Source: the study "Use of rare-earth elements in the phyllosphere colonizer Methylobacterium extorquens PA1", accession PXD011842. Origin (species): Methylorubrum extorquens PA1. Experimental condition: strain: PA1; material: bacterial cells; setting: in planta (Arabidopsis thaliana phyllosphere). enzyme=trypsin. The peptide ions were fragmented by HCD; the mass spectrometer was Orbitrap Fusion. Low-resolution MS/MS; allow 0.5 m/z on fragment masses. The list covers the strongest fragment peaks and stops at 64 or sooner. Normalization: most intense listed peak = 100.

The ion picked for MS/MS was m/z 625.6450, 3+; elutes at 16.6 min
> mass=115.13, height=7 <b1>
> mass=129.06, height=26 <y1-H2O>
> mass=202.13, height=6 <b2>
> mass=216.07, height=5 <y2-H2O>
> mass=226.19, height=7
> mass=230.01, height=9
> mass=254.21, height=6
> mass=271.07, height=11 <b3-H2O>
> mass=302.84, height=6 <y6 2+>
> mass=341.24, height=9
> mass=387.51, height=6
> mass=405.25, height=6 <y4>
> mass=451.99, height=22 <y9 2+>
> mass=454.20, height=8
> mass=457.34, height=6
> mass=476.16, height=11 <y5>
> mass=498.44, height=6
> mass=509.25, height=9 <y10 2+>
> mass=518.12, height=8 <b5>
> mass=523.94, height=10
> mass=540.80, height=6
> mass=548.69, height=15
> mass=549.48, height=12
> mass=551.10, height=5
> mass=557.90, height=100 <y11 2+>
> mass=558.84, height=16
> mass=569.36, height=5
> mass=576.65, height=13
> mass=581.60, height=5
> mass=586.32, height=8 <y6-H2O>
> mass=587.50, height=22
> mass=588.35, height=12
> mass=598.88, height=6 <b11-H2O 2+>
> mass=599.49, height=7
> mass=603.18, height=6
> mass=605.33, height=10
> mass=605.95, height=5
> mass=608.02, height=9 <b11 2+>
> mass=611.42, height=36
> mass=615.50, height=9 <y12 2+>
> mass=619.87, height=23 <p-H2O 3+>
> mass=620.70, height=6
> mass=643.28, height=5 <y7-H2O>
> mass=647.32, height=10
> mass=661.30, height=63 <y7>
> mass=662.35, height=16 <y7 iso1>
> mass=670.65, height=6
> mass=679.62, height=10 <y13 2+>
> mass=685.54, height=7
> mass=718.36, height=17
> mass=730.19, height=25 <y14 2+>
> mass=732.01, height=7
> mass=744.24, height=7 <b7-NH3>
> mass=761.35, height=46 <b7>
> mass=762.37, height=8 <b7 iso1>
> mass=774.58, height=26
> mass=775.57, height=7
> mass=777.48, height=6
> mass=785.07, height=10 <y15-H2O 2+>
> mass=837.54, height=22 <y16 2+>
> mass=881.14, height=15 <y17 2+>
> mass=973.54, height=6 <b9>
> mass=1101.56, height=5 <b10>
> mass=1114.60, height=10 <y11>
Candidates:
- (carb)-ASSQTKDPDKIGQAGNSK (prob. 0.80)
Precursor neutral mass: 1873.913 Da